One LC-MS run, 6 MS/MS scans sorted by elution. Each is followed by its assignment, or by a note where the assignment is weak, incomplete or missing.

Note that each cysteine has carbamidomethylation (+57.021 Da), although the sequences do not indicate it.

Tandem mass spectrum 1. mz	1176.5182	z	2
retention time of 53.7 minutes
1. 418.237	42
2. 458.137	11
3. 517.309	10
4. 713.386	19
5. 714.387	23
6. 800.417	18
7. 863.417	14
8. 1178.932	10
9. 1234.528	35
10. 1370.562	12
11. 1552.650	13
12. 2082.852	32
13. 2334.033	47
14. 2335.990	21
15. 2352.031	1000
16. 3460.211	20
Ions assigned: 418.24 = y4, 517.31 = y5, 713.39 = b7, 800.42 = b8, 863.42 = y8, 1234.53 = y11, 1552.65 = y14, 2082.85 = y19, 2352.03 = p
Candidates, best first:
- GIVTDNLSGCTPCNCDAVGSVR - 90%
Calculated mass: 2351.0304 Da | Measured neutral mass: 2351.022 Da

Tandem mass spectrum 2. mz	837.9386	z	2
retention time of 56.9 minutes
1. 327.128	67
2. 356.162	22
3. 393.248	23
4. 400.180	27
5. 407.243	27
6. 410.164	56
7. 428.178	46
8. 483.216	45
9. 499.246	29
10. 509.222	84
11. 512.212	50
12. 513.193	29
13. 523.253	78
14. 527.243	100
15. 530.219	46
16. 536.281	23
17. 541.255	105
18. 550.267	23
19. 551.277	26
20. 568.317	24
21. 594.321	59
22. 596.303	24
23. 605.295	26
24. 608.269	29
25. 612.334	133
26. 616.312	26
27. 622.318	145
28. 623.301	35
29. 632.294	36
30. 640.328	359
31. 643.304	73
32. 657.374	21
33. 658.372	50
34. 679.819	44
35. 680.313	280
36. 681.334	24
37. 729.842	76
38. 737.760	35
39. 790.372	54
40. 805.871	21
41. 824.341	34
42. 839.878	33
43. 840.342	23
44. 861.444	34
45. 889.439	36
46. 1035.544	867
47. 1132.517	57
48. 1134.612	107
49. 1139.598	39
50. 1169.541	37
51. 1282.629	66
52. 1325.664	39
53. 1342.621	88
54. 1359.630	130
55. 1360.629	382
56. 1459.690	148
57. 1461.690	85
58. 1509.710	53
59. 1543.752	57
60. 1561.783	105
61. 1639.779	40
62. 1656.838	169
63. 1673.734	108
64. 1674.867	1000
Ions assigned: 327.13 = internal-PDN, 393.25 = y3, 428.18 = internal-PDNT, 523.25 = b5-H2O, 527.24 = internal-PDNTV, 530.22 = internal-PGSSSN, 541.26 = b5, 612.33 = a6, 622.32 = b6-H2O, 623.30 = b6-NH3, 640.33 = b6, 1035.54 = y10, 1134.61 = y11, 1169.54 = b12, 1282.63 = b13, 1561.78 = y15, 1674.87 = p
Candidates, best first:
- LPDNTVPGSSSNIFVK - 90%
Calculated mass: 1673.8625 Da | Measured neutral mass: 1673.863 Da

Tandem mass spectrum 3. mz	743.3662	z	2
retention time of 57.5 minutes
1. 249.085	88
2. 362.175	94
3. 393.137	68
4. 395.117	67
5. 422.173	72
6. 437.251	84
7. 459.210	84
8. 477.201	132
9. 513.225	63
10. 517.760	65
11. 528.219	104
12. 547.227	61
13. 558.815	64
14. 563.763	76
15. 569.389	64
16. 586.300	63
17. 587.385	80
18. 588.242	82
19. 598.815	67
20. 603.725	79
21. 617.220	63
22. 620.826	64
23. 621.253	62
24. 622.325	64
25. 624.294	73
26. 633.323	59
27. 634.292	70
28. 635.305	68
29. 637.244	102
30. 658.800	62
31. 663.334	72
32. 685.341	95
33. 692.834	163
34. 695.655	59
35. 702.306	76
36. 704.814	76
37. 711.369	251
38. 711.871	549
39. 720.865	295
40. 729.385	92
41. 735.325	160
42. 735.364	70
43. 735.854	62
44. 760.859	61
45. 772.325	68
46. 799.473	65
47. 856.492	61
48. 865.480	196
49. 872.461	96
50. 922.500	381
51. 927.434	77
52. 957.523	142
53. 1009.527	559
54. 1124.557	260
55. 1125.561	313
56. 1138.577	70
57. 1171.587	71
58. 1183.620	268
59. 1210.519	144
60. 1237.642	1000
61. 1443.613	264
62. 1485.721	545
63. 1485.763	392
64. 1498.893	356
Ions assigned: 362.18 = b3, 477.20 = b4, 587.39 = y5, 621.25 = b6, 692.83 = y12++, 711.37 = p-CH4SO++, 865.48 = y7, 922.50 = y8, 1009.53 = y9, 1124.56 = y10, 1125.56 = y10 13C, 1237.64 = y11, 1485.72 = p
Candidates, best first:
- TM(ox)LDSGDYTVVLR - 99%
Calculated mass: 1484.7181 Da | Measured neutral mass: 1484.718 Da

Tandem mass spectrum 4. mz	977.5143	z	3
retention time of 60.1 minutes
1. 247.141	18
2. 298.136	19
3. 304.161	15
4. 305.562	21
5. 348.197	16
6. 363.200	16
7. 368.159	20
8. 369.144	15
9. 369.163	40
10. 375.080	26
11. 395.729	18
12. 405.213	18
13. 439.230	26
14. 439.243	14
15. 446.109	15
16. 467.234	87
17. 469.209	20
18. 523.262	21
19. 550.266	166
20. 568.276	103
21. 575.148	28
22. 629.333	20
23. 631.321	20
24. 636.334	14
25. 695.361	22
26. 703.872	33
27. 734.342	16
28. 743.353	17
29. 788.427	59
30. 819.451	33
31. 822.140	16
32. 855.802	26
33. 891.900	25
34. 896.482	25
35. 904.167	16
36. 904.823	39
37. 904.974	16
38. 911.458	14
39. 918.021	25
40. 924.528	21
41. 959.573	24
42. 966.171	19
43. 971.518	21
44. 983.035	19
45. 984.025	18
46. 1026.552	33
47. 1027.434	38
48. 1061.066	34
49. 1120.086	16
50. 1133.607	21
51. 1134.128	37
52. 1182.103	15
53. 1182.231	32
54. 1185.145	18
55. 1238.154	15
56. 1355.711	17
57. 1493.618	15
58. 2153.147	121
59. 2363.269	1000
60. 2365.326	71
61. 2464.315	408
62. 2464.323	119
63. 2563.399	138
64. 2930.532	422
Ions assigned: 368.16 = b3, 395.73 = y7-NH3++, 405.21 = internal-GFVT, 439.23 = a4, 439.24 = y8-NH3++, 467.23 = b4, 550.27 = b5-H2O, 568.28 = b5, 629.33 = internal-PLTSMV, 695.36 = y13-NH3++, 703.87 = y13++, 971.52 = p-H2O+++, 983.04 = y18++, 1026.55 = y19++, 1133.61 = y21++, 1355.71 = y25++, 2153.15 = y20, 2363.27 = y22, 2464.32 = y23, 2563.40 = y24, 2930.53 = p
Candidates, best first:
- YGFVTPLTSMVVTKPQGETSQVAHKPK - 90%
Calculated mass: 2929.5372 Da | Measured neutral mass: 2929.521 Da

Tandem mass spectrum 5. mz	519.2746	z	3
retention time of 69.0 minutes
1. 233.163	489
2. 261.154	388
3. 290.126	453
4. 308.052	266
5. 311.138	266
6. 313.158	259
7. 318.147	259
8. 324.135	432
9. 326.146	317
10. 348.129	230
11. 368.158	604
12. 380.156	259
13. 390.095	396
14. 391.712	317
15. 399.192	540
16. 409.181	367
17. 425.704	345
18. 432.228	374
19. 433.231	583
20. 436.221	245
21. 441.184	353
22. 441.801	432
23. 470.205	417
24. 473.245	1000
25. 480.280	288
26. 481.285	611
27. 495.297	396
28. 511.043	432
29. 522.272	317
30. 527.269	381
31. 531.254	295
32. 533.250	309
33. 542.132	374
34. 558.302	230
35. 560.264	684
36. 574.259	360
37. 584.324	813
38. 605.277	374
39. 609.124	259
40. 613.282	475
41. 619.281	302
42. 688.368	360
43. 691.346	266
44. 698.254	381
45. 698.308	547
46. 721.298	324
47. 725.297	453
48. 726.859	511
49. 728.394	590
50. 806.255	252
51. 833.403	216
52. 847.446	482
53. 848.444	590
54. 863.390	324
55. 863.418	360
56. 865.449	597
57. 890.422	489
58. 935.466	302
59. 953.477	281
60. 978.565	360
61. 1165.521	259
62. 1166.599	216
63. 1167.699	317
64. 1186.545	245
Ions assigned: 433.23 = y7++, 480.28 = y4, 527.27 = y9++, 728.39 = y6, 847.45 = y7-H2O, 865.45 = y7, 935.47 = y8-NH3, 1166.60 = y10
Candidates, best first:
- LEFLTSHTFYGLK - 90%
Calculated mass: 1554.8082 Da | Measured neutral mass: 1554.802 Da

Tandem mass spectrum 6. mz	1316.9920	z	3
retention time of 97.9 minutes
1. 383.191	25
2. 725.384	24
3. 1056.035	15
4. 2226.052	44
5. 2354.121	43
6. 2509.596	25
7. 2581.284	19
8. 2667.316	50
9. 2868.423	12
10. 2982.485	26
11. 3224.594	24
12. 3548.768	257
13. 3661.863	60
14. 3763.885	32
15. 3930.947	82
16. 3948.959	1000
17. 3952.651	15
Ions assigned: 383.19 = b4-H2O, 725.38 = b7, 2354.12 = y22, 2667.32 = y25, 2982.49 = y28, 3224.59 = y30, 3548.77 = y33, 3661.86 = y34, 3948.96 = p
Candidates, best first:
- DATLPNLELDSISLLGGNDAHCTPVGITSAFAIYQFK - 60%
Measured neutral mass: 3947.954 Da

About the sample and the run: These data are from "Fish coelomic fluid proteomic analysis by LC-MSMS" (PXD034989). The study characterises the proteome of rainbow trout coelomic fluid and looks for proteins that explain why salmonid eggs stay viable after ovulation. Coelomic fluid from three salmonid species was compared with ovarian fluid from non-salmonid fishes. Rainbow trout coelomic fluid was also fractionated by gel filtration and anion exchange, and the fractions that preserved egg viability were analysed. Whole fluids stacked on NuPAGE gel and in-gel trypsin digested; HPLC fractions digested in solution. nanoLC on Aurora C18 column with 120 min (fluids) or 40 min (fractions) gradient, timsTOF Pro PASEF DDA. Protease used: trypsin. The instrument used was timsTOF Pro.